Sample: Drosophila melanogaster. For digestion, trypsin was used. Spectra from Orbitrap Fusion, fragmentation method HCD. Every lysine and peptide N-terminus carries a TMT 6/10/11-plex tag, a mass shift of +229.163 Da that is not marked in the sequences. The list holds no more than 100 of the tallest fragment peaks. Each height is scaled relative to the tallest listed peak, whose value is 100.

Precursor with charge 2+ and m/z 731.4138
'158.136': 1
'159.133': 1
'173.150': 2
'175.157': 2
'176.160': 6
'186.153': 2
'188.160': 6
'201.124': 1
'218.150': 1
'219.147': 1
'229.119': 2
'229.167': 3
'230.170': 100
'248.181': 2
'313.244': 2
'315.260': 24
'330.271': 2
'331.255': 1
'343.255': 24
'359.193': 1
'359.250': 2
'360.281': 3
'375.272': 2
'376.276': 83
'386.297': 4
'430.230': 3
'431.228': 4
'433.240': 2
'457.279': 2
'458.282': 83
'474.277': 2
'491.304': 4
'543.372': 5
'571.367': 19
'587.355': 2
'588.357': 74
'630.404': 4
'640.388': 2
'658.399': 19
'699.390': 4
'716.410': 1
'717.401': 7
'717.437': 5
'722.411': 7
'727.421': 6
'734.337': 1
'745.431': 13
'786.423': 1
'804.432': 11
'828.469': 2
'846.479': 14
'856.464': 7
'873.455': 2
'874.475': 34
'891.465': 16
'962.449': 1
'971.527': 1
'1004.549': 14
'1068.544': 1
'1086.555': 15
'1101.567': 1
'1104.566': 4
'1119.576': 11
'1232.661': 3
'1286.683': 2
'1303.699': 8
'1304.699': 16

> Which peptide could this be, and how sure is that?
IDLSSEPDK
P(correct): 99%

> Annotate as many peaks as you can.
| m/z | ion |
|---|---|
| 376.276 | y1+ |
| 491.304 | y2+ |
| 588.357 | y3+ |
| 717.401 | y4+ |
| 804.432 | y5+ |
| 891.465 | y6+ |
| 1004.549 | y7+ |
| 1119.576 | y8+ |
| 343.255 | b1+ |
| 458.282 | b2+ |
| 571.367 | b3+ |
| 658.399 | b4+ |
| 745.431 | b5+ |
| 874.475 | b6+ |
| 971.527 | b7+ |
| 1086.555 | b8+ |
| 359.250 | y1-NH3+ |
| 474.277 | y2-NH3+ |
| 699.390 | y4-H2O+ |
| 786.423 | y5-H2O+ |
| 873.455 | y6-H2O+ |
| 1101.567 | y8-H2O+ |
| 640.388 | b4-H2O+ |
| 727.421 | b5-H2O+ |
| 856.464 | b6-H2O+ |
| 1068.544 | b8-H2O+ |
| 315.260 | a1+ |
| 543.372 | a3+ |
| 630.404 | a4+ |
| 717.437 | a5+ |
| 846.479 | a6+ |
| 722.411 | precursor-H2O++ |
| 201.124 | int LS |
| 229.119 | int DL |
| 230.170 | cleaved tag |

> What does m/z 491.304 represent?
Assignment for m/z 491.304: y2+, i.e. the last 2 residues (DK), charge 1+.

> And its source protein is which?
FI04487p (Kyat, Q8SXC2), residues 383 to 391.